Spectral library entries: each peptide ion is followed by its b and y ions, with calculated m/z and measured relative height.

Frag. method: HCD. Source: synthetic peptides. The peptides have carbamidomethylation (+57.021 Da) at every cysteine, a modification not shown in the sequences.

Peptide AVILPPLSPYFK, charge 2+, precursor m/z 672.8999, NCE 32
147.113 20 y1
171.113 270 b2
284.197 599 b3
294.181 40 y2
397.281 40 b4
426.237 70 y7++
474.763 400 y8++
554.297 150 y4
641.329 70 y5
754.413 30 y6
851.466 190 y7
948.519 999 y8
1061.603 70 y9
1174.687 20 y10

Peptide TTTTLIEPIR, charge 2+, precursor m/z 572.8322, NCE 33
175.119 80 y1
203.103 350 b2
288.203 20 y2
304.150 20 b3
370.737 30 y6++
385.256 440 y3
405.198 60 b4
514.298 500 y4
518.282 20 b5
627.382 999 y5
740.466 549 y6
841.514 470 y7
857.461 20 b8
942.562 579 y8
1043.609 20 y9

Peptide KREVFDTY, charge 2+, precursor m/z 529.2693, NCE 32
182.081 619 y1
283.129 390 y2
285.203 50 b2
330.695 40 b5++
388.208 250 b6++
438.732 200 b7++
513.314 150 b4
660.383 260 b5
775.410 999 b6
876.457 270 b7

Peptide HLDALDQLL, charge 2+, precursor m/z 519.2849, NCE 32
132.102 220 y1
245.186 190 y2
251.150 160 b2
275.653 60 b5++
333.166 140 b6++
366.177 100 b3
397.196 10 b7++
437.214 420 b4
550.298 599 b5
665.325 589 b6
793.384 999 b7
906.468 100 b8

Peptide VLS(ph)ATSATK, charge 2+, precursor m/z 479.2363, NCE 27
147.113 210 y1
213.160 470 b2
248.160 80 y2
319.198 50 y3
380.158 60 b3
406.230 120 y4
429.702 300 y8++
507.277 180 y5
578.314 220 y6
745.313 999 y7
858.397 140 y8

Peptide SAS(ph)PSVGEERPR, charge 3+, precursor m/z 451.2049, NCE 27
159.076 180 b2
175.119 30 y1
272.172 20 y2
279.161 140 y4++
326.075 80 b3
372.193 110 y6++
421.728 110 y7++
428.273 10 y3
465.244 220 y8++
513.770 999 y9++
597.269 120 y10++
743.379 10 y6

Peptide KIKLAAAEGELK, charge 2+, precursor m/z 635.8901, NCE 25
147.113 198 y1
242.186 395 b2
260.197 406 y2
313.223 21 b6++
370.281 218 b3
446.261 177 y4
483.365 229 b4
506.295 94 b10++
515.301 999 y10++
554.402 187 b5
562.837 104 b11++
571.843 468 y11++
575.304 94 y5
625.440 114 b6
646.341 198 y6
696.477 83 b7
717.378 385 y7
788.415 729 y8
825.519 125 b8
882.541 21 b9
901.499 770 y9
1011.583 406 b10
1029.594 760 y10
1124.667 198 b11
1142.678 281 y11

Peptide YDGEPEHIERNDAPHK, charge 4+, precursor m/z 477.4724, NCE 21
147.113 30 y1
279.098 200 b2
406.211 20 y10+++
414.662 10 b7++
452.262 20 y4
465.162 20 b4
481.576 410 y12+++
483.741 20 y8++
485.876 10 b12+++
524.590 20 y13+++
540.283 30 y9++
543.597 839 y14+++
581.940 999 y15+++
587.592 40 b15+++
608.813 30 y10++
721.860 180 y12++